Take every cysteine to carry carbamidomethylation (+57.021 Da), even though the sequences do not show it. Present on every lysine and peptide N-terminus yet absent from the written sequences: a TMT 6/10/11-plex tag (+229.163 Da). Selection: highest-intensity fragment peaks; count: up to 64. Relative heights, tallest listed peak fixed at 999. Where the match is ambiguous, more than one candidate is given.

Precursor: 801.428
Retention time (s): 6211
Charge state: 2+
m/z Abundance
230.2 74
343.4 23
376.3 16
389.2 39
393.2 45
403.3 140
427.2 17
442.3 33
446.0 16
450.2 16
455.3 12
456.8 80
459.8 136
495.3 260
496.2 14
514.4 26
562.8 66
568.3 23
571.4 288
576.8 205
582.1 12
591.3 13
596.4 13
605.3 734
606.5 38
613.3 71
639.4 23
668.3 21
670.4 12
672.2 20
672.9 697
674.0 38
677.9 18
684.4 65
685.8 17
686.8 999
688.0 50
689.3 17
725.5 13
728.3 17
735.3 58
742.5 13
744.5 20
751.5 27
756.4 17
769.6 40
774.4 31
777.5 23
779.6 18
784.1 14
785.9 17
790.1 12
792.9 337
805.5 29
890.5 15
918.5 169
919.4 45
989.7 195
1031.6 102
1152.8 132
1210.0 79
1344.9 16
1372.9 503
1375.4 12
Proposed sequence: LVEPHIAYGYPN
Estimated confidence: secure, 99%
Mods: only the fixed ones
Formula: C73[13C]4H113N16[15N]O20
Theoretical neutral mass: 1600.8452 Da
Bond coverage: 9 of 11
Protein's organism: Paratrimastix pyriformis
Neutral mass: 1600.841 Da
Assigned peaks: y2 (230.2); y3 (393.2); y4 (450.2); y5 (613.3); y6 (684.4); y9 (1031.6); b1 (343.4); b2 (442.3); b3 (571.4); b5 (805.5); b6 (918.5); b6 2+ (459.8); b7 (989.7); b7 2+ (495.3); b8 (1152.8); b8 2+ (576.8); b9 (1210.0); b9 2+ (605.3); b10 (1372.9); b10 2+ (686.8); a5 (777.5); prec-H2O 2+ (792.9); b6 M+1 (919.4)

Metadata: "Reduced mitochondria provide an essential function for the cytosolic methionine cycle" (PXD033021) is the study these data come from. Biological source: Paratrimastix pyriformis. The peptides result from digestion with trypsin. Data were collected with CID fragmentation on Orbitrap Fusion. MS2 resolution: low (0.5 m/z tolerance).